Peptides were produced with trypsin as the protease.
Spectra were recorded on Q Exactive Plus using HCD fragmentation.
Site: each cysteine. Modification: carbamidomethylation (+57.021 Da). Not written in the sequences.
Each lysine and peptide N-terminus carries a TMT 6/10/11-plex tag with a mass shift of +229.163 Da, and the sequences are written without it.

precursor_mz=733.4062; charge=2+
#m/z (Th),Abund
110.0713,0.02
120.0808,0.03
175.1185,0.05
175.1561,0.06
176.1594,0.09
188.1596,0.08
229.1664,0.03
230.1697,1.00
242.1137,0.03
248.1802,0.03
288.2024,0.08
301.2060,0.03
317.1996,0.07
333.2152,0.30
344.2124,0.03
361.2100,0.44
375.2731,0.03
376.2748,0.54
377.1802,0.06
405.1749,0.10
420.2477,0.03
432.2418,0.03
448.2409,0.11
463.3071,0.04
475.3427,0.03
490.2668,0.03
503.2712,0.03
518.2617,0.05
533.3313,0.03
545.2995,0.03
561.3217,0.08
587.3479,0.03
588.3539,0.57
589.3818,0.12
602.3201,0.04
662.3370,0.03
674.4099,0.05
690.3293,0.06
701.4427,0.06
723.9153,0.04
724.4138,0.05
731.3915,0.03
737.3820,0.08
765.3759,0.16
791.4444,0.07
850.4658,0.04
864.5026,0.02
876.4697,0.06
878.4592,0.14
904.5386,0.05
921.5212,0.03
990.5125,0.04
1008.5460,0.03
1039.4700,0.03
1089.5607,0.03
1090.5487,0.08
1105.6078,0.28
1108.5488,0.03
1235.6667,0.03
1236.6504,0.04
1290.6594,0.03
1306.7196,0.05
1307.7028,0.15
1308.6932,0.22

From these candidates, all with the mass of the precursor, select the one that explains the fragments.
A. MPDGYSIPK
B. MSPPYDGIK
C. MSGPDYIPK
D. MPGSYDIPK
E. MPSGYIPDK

It is E, MPSGYIPDK. The b and y ion matches total 5 for A, 7 for B, 7 for C, 9 for D and 13 for E.

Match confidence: highly likely
Assignments: 376.2748 = y(1) | 588.3539 = y(3) | 701.4427 = y(4) | 864.5026 = y(5) | 921.5212 = y(6) | 1008.5460 = y(7) | 1105.6078 = y(8) | 361.2100 = b(1) | 545.2995 = b(3) | 602.3201 = b(4) | 765.3759 = b(5) | 878.4592 = b(6) | 1090.5487 = b(8) | 333.2152 = a(1) | 737.3820 = a(5) | 850.4658 = a(6) | 724.4138 = precursor-18^2 | 242.1137 = PSG internal | 405.1749 = PSGY internal | 518.2617 = PSGYI internal | 230.1697 = whole tag